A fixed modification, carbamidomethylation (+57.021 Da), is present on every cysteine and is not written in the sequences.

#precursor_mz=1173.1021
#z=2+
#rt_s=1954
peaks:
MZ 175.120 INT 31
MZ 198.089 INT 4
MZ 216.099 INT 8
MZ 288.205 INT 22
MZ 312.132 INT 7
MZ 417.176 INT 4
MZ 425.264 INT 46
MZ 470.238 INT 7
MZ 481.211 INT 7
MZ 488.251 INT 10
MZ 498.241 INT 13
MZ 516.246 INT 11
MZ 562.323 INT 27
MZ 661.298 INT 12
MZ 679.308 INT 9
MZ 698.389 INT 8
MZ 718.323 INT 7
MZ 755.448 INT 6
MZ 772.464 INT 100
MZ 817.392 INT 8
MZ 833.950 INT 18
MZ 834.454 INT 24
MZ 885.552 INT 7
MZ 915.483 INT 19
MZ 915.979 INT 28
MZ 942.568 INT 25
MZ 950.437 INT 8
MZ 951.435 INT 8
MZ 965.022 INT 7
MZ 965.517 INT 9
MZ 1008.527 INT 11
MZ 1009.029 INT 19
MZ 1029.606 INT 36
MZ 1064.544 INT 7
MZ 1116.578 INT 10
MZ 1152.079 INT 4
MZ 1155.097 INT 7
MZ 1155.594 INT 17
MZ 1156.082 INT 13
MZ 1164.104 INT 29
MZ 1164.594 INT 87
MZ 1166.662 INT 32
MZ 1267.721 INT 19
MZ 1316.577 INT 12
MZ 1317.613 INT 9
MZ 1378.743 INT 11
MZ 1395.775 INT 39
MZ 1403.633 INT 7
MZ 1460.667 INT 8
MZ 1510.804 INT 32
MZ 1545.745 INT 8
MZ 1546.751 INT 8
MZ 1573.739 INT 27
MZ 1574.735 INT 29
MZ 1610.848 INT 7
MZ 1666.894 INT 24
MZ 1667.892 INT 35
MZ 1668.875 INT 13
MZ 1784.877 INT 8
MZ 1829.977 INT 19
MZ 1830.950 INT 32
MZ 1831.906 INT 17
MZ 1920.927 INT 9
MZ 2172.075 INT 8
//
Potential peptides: {"GGSQSVYGVDQTHSGLPLHHIR": "99%"}
Formula: C101H157N33O32
Calculated monoisotopic mass: 2344.1672 Da
Precursor mass error: +9.6 ppm
Matched intensity: 85%
Cleavages seen: 16 of 21
From protein: CASP8 and FADD-like apoptosis regulator (CFLAR, O15519)
Species: Homo sapiens
Observed mass: 2344.190 Da
Order taken from the database: G1-Q4, G8-V9, P17-L18
Identified fragments: 175.120 -> y1, 198.089 -> SQ-H2O internal, 216.099 -> SQ internal, 288.205 -> y2, 312.132 -> b4-H2O, 417.176 -> b5, 425.264 -> y3, 488.251 -> a6, 498.241 -> b6-H2O, 516.246 -> b6, 562.323 -> y4, 661.298 -> b7-H2O, 679.308 -> b7, 698.389 -> y12++, 718.323 -> b8-H2O, 755.448 -> y6-NH3, 772.464 -> y6, 817.392 -> b9-H2O, 833.950 -> y15++, 834.454 -> y15++ 13C, 885.552 -> y7, 915.483 -> y16++, 915.979 -> y16++ 13C, 942.568 -> y8, 950.437 -> b10, 951.435 -> b10 13C, 965.022 -> y17++, 965.517 -> y17++ 13C, 1008.527 -> y18++, 1009.029 -> y18++ 13C, 1029.606 -> y9, 1164.104 -> precursor-H2O++, 1164.594 -> precursor-NH3++, 1166.662 -> y10, 1267.721 -> y11, 1378.743 -> y12-NH3, 1395.775 -> y12, 1403.633 -> b14, 1460.667 -> b15, 1510.804 -> y13, 1545.745 -> a16, 1546.751 -> a16 13C, 1573.739 -> b16, 1574.735 -> b16 13C, 1666.894 -> y15, 1667.892 -> y15 13C, 1829.977 -> y16, 1920.927 -> b19

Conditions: Species sampled: Homo sapiens. Proteolysis: trypsin. Frag. method: HCD.